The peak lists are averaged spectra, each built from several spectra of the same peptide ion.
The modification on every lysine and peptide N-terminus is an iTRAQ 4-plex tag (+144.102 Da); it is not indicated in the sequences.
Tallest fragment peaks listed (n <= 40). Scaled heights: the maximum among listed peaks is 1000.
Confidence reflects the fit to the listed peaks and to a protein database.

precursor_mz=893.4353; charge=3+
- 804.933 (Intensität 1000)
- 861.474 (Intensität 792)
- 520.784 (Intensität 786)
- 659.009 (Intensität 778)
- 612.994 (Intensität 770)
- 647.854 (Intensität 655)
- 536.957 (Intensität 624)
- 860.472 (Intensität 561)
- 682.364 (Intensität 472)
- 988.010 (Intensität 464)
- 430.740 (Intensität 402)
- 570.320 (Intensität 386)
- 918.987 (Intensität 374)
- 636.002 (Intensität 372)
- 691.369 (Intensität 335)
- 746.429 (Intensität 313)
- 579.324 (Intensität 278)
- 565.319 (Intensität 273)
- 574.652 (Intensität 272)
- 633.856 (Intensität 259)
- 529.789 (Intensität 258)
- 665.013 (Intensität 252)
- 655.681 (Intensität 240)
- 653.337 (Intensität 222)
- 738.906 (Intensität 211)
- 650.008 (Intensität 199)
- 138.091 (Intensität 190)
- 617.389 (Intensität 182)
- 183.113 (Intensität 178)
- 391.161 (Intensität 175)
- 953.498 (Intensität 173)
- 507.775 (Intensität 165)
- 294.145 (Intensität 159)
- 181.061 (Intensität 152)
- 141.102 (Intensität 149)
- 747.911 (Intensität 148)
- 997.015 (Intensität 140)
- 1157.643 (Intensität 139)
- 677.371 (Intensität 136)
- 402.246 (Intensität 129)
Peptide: AEKENPTVHSLNIDS(ph)SVENLN
ID confidence: likely, 70%
Other candidates: AEKENPTVHSLNIDSS(ph)VENLN [long shot, 30%]
Peak labels (best match): 804.933 = b12(2+); 861.474 = b13(2+); 520.784 = b7-H2O(2+); 647.854 = b9(2+); 860.472 = b5; 682.364 = b10-H2O(2+); 430.740 = b5(2+); 570.320 = b8-H2O(2+); 918.987 = b14(2+); 691.369 = b10(2+); 746.429 = b4; 579.324 = b8(2+); 529.789 = b7(2+); 738.906 = b11-H2O(2+); 617.389 = b3; 953.498 = b15-H3PO4(2+); 747.911 = b11(2+); 997.015 = b16-H3PO4(2+); 1157.643 = b8; 402.246 = int EK

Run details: The specimen is from Plasmodium falciparum. Fragmentation | HCD.